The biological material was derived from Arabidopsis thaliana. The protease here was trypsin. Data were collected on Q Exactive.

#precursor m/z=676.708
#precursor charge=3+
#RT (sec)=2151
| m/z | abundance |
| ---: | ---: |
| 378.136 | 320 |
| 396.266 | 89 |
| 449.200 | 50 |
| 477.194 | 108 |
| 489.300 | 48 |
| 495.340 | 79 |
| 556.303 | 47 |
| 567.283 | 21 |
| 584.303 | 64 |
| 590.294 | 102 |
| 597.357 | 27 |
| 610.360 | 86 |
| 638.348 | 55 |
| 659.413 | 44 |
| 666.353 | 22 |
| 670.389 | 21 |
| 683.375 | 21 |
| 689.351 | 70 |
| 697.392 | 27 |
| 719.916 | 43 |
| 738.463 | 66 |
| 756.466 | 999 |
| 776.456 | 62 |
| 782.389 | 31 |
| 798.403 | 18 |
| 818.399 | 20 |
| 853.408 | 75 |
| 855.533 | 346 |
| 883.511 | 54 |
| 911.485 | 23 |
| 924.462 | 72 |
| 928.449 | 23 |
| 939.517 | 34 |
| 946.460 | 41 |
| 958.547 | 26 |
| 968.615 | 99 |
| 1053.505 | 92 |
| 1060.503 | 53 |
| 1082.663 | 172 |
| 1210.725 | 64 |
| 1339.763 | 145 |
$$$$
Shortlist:
1) M[Dioxidation]VDVLVEQNIVPGIKVDK (prob. 90%)
Elemental formula: C89H154N22O29S
Backbone bonds with an ion: 12 of 17
Order not fixed by the main ion series: M1-V2, G13-I14, K15-K18
Fragment ions: {"378.136": "b3", "477.194": "b4", "489.300": "y4", "590.294": "b5", "597.357": "y11-NH3²⁺", "610.360": "internal-PGIKVD", "659.413": "y6", "670.389": "y12²⁺", "689.351": "b6", "719.916": "y13²⁺", "738.463": "y7-H2O", "756.466": "y7", "776.456": "y14²⁺", "818.399": "b7", "855.533": "y8", "883.511": "y16²⁺", "928.449": "b8-H2O", "946.460": "b8", "968.615": "y9", "1060.503": "b9", "1082.663": "y10", "1210.725": "y11", "1339.763": "y12"}